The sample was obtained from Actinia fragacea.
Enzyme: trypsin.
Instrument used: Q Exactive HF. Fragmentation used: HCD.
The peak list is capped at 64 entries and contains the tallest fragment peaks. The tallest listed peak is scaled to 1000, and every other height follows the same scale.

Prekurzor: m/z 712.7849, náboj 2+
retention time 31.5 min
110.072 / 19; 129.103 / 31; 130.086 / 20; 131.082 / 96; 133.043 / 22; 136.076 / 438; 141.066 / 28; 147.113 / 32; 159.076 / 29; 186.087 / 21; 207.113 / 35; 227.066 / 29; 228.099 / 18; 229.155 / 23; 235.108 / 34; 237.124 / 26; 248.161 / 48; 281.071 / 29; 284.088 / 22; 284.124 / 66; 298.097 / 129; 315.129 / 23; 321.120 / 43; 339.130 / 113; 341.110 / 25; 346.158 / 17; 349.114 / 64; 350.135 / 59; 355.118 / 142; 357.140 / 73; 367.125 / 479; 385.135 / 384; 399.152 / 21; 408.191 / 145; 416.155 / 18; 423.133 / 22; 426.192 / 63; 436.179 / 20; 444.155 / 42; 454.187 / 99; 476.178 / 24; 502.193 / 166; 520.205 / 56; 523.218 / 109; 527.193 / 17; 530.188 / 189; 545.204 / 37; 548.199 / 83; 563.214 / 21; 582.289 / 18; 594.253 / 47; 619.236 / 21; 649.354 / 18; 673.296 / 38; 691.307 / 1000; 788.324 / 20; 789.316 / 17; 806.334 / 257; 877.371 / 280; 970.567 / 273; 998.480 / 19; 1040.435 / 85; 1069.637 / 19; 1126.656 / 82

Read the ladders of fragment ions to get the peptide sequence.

The precursor at m/z 712.7849 with charge 2+ has a neutral mass of 1423.555 Da.

For the y series, read from the C-terminus and start from water plus a proton (19.018):
y1 147.113: +128.095 = K
y2 248.161: +101.048 = T
y3 408.191: +160.030 = C(+57.02)
y4 523.218: +115.027 = D
y5 594.253: +71.035 = A
y6 691.307: +97.054 = P
y7 806.334: +115.027 = D
y8 877.371: +71.037 = A
y9 1040.435: +163.064 = Y
Last y ion to whole peptide (MH+): 384.13 = a gap, left open

With a proton (1.007) as the starting point, the b ladder from the N-terminus reads:
b ion 227.066: +226.059 = a gap, left open
b ion 284.088: +57.022 = G
b ion 385.135: +101.047 = T
b ion 548.199: +163.064 = Y
b ion 619.236: +71.037 = A

Result: <gap 226.059>GTYADPADC[Carbamidomethyl]TK, incomplete where a mass is shown.

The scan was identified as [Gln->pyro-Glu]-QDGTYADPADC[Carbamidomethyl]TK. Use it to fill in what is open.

226.059: [Gln->pyro-Glu]-QD, 226.059 by calculation
The whole peptide comes to 1423.556 Da, against 1423.555 measured.

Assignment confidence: firm, 99%
Fragment matches:
129.103,y1-H2O
130.086,y1-NH3
131.082,int. GT-CO
133.043,C(cam) immonium
136.076,Y immonium
141.066,int. GT-H2O
147.113,y1
159.076,int. GT
207.113,int. YA-CO
227.066,b2
235.108,int. YA
248.161,y2
284.088,b3
284.124,int. ADP
346.158,y6^2
350.135,int. YAD
357.140,a4
367.125,b4-H2O
385.135,b4
399.152,int. DPAD
408.191,y3
444.155,int. PADC[Carbamidomethyl]
520.205,a5
523.218,y4
530.188,b5-H2O
545.204,int. PADC[Carbamidomethyl]T
548.199,b5
594.253,y5
619.236,b6
673.296,y6-H2O
691.307,y6
788.324,y7-H2O
789.316,y7-NH3
806.334,y7
877.371,y8
1040.435,y9